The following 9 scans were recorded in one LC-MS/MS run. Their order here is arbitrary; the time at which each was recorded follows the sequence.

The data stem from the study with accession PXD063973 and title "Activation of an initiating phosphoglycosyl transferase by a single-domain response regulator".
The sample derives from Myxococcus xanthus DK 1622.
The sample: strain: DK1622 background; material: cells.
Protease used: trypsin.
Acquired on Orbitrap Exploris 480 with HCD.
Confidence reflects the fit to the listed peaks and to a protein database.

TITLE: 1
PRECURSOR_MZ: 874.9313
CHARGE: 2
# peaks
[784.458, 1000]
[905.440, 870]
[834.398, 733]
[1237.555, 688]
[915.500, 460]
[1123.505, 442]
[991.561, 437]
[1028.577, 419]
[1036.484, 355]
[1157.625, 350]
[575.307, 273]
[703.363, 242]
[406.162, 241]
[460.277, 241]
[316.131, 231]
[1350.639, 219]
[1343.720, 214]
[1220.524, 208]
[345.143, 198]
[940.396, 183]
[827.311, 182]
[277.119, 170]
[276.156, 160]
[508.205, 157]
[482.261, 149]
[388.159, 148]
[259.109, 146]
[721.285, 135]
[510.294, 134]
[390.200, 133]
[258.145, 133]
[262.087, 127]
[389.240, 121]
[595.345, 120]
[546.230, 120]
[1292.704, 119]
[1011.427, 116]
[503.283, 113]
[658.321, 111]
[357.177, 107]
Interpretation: EFEWELMPLALDQK
How sure: confident
Could also be: none
Ion assignments:
ion	m/z
y2-NH3	258.145
b2-H2O	259.109
b2	277.119
internal LDQ	357.177
y3	390.200
b3	406.162
y4	503.283
internal PLALD	510.294
b5	721.285
y7	784.458
y8	915.500
y9	1028.577
y10	1157.625
RT (min): 40.2

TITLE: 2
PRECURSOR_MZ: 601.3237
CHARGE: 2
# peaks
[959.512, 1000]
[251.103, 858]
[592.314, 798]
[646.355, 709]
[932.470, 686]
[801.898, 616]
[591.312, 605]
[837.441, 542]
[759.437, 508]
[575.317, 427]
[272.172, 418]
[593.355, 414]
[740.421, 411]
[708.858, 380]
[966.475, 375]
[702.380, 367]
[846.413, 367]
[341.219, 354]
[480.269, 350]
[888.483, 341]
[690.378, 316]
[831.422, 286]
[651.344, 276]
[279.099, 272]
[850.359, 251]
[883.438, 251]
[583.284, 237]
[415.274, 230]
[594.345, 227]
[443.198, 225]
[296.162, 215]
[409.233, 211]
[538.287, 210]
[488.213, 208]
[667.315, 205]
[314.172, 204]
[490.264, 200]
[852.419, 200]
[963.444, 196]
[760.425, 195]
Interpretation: EIAELATEVAR
How sure: confident
Could also be: none
Ion assignments:
ion	m/z
b3-H2O	296.162
b3	314.172
b5-H2O	538.287
y5	575.317
y6	646.355
y7	759.437
y8	888.483
y9	959.512
RT (min): 23.0

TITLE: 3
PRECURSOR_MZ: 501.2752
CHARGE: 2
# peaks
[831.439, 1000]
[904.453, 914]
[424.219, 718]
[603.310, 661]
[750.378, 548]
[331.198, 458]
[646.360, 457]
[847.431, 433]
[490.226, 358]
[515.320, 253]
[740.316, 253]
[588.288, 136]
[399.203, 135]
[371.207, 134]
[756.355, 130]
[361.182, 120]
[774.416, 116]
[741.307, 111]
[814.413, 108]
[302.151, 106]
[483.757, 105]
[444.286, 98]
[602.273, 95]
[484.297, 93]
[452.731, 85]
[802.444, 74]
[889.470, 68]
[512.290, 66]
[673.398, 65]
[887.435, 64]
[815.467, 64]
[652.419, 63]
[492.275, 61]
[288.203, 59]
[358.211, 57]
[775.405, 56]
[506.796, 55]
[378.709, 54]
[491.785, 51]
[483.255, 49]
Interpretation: GIGQMAISPK
How sure: confident
Could also be: none
Ion assignments:
ion	m/z
y3	331.198
y7-H2O++	378.709
y4	444.286
parent-H2O++	492.275
y5	515.320
y6	646.360
y7	774.416
y8-NH3	814.413
y8	831.439
RT (min): 19.3

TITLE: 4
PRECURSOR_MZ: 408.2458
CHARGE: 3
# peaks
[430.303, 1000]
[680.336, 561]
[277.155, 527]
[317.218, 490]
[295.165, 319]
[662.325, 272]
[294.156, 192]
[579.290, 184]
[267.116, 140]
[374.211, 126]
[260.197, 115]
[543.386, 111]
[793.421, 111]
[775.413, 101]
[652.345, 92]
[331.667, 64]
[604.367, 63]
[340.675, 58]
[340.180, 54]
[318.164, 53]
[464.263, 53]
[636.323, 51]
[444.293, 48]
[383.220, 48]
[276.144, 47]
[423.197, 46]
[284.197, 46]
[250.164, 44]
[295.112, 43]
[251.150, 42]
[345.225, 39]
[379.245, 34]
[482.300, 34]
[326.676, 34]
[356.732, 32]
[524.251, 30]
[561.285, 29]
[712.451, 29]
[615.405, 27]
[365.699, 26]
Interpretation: GVHLGDTILGIK
How sure: fairly confident
Could also be: none
Ion assignments:
ion	m/z
internal HL	251.150
y2	260.197
b3-H2O	276.144
internal ILG	284.197
b3	294.156
y3	317.218
b7-H2O++	331.667
b7++	340.675
internal HLGD	423.197
y4	430.303
b5	464.263
y5	543.386
b6	579.290
a7	652.345
b7-H2O	662.325
b7	680.336
b8-H2O	775.413
b8	793.421
RT (min): 26.1

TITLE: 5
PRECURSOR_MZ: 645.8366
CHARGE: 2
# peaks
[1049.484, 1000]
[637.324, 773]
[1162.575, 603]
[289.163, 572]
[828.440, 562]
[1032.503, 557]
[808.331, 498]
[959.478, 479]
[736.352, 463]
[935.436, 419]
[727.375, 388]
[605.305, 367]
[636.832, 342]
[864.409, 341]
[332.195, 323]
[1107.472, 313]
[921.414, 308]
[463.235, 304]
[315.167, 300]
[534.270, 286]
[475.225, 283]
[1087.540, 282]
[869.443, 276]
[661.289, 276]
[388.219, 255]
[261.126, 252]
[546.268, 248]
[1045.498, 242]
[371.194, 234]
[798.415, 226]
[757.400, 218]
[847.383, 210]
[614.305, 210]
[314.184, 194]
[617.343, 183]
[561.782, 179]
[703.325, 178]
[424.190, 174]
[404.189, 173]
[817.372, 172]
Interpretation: KLNAQMAAMQGK
How sure: confident
Could also be: none
Ion assignments:
ion	m/z
y3-H2O	314.184
y3-NH3	315.167
y3	332.195
y8-NH3++	424.190
y4	463.235
y5	534.270
y6	605.305
parent-H2O++	636.832
parent-NH3++	637.324
y7	736.352
b7	757.400
b8	828.440
y8-NH3	847.383
y8	864.409
y9	935.436
b9	959.478
y10	1049.484
b10	1087.540
y11	1162.575
Looks chimeric with: M(ox)IYAAPNQPGSK (2+), giving b2 261.126, y4 388.219, y7 727.375, y8 798.415, y9 869.443
RT (min): 13.7

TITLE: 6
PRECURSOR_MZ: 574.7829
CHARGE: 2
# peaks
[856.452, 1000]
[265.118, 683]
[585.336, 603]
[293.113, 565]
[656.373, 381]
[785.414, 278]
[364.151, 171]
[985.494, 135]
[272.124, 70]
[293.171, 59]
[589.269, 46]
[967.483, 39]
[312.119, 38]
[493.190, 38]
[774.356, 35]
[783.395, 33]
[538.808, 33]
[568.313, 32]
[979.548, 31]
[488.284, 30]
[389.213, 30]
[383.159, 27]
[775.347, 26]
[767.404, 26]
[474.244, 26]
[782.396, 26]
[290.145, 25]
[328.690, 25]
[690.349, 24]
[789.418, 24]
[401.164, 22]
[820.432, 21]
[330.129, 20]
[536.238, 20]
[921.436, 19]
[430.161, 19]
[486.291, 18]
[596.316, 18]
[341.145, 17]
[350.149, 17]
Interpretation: YEAEAPVVDR
How sure: confident
Could also be: none
Ion assignments:
ion	m/z
a2	265.118
internal AEA	272.124
y2	290.145
b2	293.113
y5++	293.171
internal EAE-H2O	312.119
y6++	328.690
internal EAE	330.129
b3	364.151
y3	389.213
internal EAEA	401.164
y4	488.284
b4	493.190
y5-NH3	568.313
y5	585.336
y6	656.373
y7-H2O	767.404
y7	785.414
y8	856.452
y9-H2O	967.483
y9	985.494
RT (min): 15.5

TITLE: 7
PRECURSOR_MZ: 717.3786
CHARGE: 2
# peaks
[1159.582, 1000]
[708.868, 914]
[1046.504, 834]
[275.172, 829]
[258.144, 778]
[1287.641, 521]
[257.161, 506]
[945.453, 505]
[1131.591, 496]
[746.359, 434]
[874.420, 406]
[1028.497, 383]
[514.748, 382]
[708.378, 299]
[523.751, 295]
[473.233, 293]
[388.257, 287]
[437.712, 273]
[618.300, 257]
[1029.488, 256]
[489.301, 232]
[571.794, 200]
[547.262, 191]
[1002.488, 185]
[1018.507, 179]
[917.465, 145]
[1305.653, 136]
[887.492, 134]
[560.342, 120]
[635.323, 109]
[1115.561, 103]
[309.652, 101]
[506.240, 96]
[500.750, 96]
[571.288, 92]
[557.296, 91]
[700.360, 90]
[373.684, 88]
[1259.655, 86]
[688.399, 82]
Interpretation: RFNEAQQATIQK
How sure: confident
Could also be: none
Ion assignments:
ion	m/z
y2-H2O	257.161
y2-NH3	258.144
y2	275.172
b6++	373.684
y3	388.257
b7++	437.712
b8++	473.233
y4	489.301
b9-H2O++	514.748
b9++	523.751
b4	547.262
y5	560.342
b10-H2O++	571.288
b10-NH3++	571.794
b5	618.300
b11-H2O++	635.323
y6	688.399
parent-H2O++	708.378
parent-NH3++	708.868
b6	746.359
b7	874.420
y8	887.492
a8	917.465
b8	945.453
a9	1018.507
b9-H2O	1028.497
b9-NH3	1029.488
b9	1046.504
a10	1131.591
b10	1159.582
y11-H2O	1259.655
b11	1287.641
RT (min): 11.4

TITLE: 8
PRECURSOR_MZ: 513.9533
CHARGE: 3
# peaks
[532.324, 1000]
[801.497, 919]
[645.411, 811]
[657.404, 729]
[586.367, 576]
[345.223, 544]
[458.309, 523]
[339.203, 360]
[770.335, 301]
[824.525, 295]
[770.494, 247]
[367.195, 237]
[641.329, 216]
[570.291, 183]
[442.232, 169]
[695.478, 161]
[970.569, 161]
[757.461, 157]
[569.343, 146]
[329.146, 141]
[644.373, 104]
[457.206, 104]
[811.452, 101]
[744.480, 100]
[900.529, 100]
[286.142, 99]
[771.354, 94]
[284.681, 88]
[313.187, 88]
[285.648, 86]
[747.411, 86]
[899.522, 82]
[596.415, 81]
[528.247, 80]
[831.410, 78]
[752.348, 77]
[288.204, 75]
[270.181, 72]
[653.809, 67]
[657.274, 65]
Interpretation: IAEGAQAELAQLLGR
How sure: confident
Could also be: none
Ion assignments:
ion	m/z
internal LAQ	313.187
internal QAE	329.146
y3	345.223
b5	442.232
y4	458.309
y5-NH3	569.343
b6	570.291
y5	586.367
b7	641.329
y6	657.404
b8-H2O	752.348
y7	770.494
y8	899.522
y9	970.569
RT (min): 33.6

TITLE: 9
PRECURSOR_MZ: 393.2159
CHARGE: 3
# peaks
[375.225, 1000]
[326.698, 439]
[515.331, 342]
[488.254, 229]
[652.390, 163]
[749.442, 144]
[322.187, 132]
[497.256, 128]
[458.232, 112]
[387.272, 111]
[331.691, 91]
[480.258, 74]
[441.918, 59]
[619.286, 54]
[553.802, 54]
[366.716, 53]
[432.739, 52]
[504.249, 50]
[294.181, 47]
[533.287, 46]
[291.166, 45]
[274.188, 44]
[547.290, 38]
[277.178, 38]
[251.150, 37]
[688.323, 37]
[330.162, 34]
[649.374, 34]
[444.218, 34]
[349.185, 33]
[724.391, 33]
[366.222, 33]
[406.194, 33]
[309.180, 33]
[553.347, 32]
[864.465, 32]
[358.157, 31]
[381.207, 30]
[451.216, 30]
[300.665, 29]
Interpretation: ALEDPHQLVR
How sure: confident
Could also be: none
Ion assignments:
ion	m/z
y2	274.188
y5++	326.698
y6++	375.225
y3	387.272
y7++	432.739
b8-NH3++	444.218
y8-H2O++	488.254
y8++	497.256
y4	515.331
y9++	553.802
y5	652.390
y6	749.442
y7	864.465
RT (min): 16.3